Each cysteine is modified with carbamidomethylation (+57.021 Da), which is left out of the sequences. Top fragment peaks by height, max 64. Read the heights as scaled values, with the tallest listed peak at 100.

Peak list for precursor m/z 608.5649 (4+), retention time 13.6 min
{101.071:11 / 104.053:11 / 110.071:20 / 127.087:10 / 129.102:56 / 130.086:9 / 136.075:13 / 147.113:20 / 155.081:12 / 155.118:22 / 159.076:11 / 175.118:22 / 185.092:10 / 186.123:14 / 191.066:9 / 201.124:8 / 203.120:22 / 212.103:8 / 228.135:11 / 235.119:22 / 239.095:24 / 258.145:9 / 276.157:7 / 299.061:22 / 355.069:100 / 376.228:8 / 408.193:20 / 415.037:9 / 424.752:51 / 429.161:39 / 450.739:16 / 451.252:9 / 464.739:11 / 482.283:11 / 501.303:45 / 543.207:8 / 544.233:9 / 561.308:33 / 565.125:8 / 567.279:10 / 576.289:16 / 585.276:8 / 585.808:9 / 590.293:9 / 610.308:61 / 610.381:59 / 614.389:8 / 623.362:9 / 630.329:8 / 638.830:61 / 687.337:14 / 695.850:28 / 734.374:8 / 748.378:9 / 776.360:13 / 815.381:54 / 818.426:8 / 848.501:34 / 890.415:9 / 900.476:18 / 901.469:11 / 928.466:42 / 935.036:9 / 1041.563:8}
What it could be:
- VMDRQGQIINPSEDPHLPKEK - 0.99
Formula: C104H171N31O34S
Monoisotopic mass: 2430.2325 Da
Mass error: -0.8 ppm
Matched intensity: 54%
Cleavages seen: 14 of 20
From protein: 2-oxoisovalerate dehydrogenase subunit alpha, mitochondrial (BCKDHA, P12694)
Assignments: 638.830 (y11++); 129.102 (y1-H2O+); 815.381 (b7+); 424.752 (y7++); 501.303 (y4+); 928.466 (b8+); 429.161 (int. PSED); 848.501 (y7+); 695.850 (y12++); 203.120 (a2+); 235.119 (int. PH); 147.113 (y1+); 408.193 (b7++); 110.071 (imm(H)); 900.476 (a8+); 687.337 (b6+); 101.071 (imm(Q)); 464.739 (b8++); 228.135 (int. IN); 104.053 (imm(M)); 901.469 (y16++); 185.092 (int. PS); 130.086 (y1-NH3+); 590.293 (y10++); 258.145 (y2-H2O+); 614.389 (y5+); 212.103 (int. NP); 630.329 (y11-NH3++); 376.228 (y6++); 1041.563 (b9+); 734.374 (y19+++); 276.157 (y2+)

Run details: Organism: Homo sapiens. Protease used: trypsin. Fragmentation mode: HCD.